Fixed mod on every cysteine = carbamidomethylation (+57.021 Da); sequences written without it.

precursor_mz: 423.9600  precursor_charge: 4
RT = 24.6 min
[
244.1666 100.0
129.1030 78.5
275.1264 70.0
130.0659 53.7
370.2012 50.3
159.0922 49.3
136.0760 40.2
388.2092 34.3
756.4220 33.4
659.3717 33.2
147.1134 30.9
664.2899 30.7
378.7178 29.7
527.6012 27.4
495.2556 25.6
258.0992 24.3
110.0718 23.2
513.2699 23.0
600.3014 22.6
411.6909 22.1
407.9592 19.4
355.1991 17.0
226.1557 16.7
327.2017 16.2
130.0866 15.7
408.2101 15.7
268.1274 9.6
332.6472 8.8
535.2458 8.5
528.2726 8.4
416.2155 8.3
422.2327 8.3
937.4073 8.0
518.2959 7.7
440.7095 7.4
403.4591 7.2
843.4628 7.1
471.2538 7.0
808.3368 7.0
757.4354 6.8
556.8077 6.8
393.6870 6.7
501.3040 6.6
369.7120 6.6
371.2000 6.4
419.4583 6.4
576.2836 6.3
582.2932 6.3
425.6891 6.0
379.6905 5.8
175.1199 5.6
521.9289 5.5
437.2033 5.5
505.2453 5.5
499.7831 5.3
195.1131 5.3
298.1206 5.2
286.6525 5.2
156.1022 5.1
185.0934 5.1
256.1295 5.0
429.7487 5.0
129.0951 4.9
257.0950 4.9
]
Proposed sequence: HHLM[+15.9949]EWSPGTKEPK (99%)
Elemental formula: C75H113N21O22S
Precursor mass error: +1.1 ppm
Matched intensity: 67%
Backbone bonds with an ion: 10 of 13
Source protein: Uncharacterized protein C1orf94 (C1orf94, Q6P1W5)
Protein positions: 333-346
Neutral mass: 1691.811 Da
What each peak is: 147.1134 y1 +K; 244.1666 y2 +P; 501.3040 y4 +KE; 659.3717 y6 +GT; 756.4220 y7 +P; 378.7178 y7++; 843.4628 y8 +S; 422.2327 y8++; 275.1264 b2 +HH; 388.2092 b3 +L; 535.2458 b4 +M[+15.9949]; 268.1274 b4++; 664.2899 b5 +E; 332.6472 b5++; 425.6891 b6++ +W; 937.4073 b7 +S; 129.1030 y1-H2O; 130.0866 y1-NH3; 226.1557 y2-H2O; 355.1991 y3-H2O; 369.7120 y7-H2O++; 370.2012 b3-H2O; 407.9592 precursor-CH4SO++++; 419.4583 precursor-H2O++++; 185.0934 int(SP); 256.1295 int(PGT); 416.2155 int(GTKE); 513.2699 int(PGTKE); 110.0718 imm(H); 159.0922 imm(W); 408.2101 precursor-CH4SO++++ iso1

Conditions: Sample: Homo sapiens. Digestion of the proteins employed trypsin. The spectra were recorded with HCD fragmentation.